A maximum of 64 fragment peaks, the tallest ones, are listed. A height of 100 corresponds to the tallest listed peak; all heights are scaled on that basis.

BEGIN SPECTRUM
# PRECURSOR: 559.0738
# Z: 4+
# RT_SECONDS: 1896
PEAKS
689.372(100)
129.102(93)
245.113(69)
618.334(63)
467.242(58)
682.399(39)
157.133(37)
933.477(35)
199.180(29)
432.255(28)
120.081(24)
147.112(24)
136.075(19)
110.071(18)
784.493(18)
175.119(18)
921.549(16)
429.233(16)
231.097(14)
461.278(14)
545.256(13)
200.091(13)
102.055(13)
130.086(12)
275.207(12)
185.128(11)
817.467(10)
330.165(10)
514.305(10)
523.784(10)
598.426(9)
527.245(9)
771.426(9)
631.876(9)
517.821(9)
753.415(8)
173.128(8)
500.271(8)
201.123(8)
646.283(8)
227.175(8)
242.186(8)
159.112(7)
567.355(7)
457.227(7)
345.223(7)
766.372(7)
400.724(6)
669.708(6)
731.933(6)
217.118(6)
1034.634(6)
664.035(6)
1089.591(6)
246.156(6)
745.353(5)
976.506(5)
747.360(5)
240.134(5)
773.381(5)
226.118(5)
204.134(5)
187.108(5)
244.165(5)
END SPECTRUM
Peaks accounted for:
ion	m/z
imm E	102.055
imm H	110.071
y1-H2O	129.102
y1-NH3	130.086
y1	147.112
a2	199.180
b2	227.175
y2	275.207
internal ETV	330.165
internal VTEV	429.233
y8²⁺	461.278
y9²⁺	517.821
y10²⁺	567.355
y5	598.426
y11²⁺	631.876
y18³⁺	669.708
y12²⁺	682.399
y13²⁺	731.933
b7-H2O	753.415
b7	771.426
y7	784.493
y8	921.549
y9	1034.634
Assignment: LIKEGETVTEVIHGEPIIKK
Match confidence: near certain, 99%
Modifications: none; Theoretical neutral mass: 2232.2729 Da; Mass error: -3.1 ppm; Matched intensity: 36%; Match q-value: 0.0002

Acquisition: The proteins had been digested by trypsin. Which instrument? Q Exactive HF-X.